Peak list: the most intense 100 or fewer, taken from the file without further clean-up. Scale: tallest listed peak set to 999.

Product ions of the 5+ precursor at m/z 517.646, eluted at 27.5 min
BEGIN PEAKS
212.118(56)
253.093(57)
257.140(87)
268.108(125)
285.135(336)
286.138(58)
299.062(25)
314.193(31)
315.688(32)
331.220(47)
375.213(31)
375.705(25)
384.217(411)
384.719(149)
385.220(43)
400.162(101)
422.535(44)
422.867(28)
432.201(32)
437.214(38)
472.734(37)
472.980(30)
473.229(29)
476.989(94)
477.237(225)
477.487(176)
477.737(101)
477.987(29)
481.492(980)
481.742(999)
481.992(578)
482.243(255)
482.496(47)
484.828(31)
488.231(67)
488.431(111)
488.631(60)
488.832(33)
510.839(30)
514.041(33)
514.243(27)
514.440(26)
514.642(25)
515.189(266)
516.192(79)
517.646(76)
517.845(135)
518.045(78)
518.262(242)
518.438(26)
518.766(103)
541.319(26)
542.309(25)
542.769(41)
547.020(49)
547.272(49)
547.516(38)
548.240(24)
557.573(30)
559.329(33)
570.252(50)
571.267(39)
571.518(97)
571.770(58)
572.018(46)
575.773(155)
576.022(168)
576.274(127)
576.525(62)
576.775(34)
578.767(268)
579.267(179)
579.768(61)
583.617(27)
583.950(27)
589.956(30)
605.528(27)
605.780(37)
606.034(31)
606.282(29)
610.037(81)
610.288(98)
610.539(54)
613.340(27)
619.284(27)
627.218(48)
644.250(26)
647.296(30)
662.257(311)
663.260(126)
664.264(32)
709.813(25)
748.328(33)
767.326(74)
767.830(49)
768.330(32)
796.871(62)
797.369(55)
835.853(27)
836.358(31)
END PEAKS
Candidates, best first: {"FHDFDHRDRGQYQDHAIDRR": "fairly confident, 90%"}
PTMs: none | Chemical formula: C110H158N40O34 | Theoretical neutral mass: 2583.1864 Da | Source protein: Scaffold attachment factor B2 (SAFB2, Q14151) | Stretches of unproven order: F4-D5, H6-D14, I17-D18
Assigned peaks: {"384.217": "y(6)^2", "285.135": "b(2)", "662.257": "b(5)", "515.189": "int HDFD", "384.719": "y(6)^2 isotope", "517.845": "precursor^5 isotope", "663.260": "b(5) isotope", "488.431": "y(19)^5 isotope", "400.162": "b(3)", "257.140": "a(2)", "516.192": "int HDFD isotope", "518.045": "precursor^5 2nd isotope", "517.646": "precursor^5", "488.231": "y(19)^5", "488.631": "y(19)^5 2nd isotope", "286.138": "b(2) isotope", "331.220": "y(2)", "385.220": "int IDR", "437.214": "int DHAI", "559.329": "y(4)", "514.041": "precursor-18^5", "488.832": "y(19)^5 3rd isotope", "315.688": "y(5)^2", "664.264": "b(5) 2nd isotope", "314.193": "y(2)-17", "375.213": "y(6)-18^2", "514.243": "precursor-17^5", "613.340": "y(5)-17", "541.319": "y(4)-18", "514.440": "precursor-17^5 isotope", "644.250": "b(5)-18", "375.705": "y(6)-17^2", "514.642": "precursor-17^5 2nd isotope", "542.309": "y(4)-17"}

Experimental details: The sample derives from Homo sapiens. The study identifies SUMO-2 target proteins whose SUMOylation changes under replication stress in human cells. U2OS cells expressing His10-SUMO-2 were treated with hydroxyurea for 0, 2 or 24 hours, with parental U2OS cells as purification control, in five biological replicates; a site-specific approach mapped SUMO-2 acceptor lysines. Recorded for this sample: strain: U2OS; treatment: hydroxyurea; time: 2 h; extract: His10-SUMO-2 conjugate purification (denaturing). Proteolysis: trypsin. Dissociation method: HCD.